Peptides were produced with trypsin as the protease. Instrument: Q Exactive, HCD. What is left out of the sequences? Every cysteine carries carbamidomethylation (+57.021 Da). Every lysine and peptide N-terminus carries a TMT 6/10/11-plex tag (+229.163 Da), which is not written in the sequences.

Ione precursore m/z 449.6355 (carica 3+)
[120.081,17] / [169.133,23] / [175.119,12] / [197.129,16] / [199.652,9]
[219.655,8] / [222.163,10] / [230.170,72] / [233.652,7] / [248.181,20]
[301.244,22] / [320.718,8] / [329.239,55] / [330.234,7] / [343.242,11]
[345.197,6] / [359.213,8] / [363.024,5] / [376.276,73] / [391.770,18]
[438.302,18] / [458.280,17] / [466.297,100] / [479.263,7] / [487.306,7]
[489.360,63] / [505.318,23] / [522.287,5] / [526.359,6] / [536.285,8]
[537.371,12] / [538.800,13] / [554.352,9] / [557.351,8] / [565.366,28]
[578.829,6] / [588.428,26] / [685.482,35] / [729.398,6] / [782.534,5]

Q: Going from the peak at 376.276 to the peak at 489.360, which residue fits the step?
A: The observed gap, 113.084, agrees with the residue mass of leucine or isoleucine (L/I), 113.084.

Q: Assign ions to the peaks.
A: 466.297 [b2+], 376.276 [y1+], 230.170 [intact tag], 489.360 [y2+], 329.239 [b1+], 685.482 [y4+], 565.366 [b3+], 588.428 [y3+], 169.133 [internal VP-CO], 301.244 [a1+], 391.770 [y5++], 438.302 [a2+], 197.129 [internal VP], 537.371 [a3+], 343.242 [y4++], 233.652 [b2++], 782.534 [y5+]

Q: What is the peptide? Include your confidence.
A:
* VHVPPVIK: 99%

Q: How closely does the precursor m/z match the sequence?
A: The calculated m/z comes out at 449.6357, for an error of -0.3 ppm.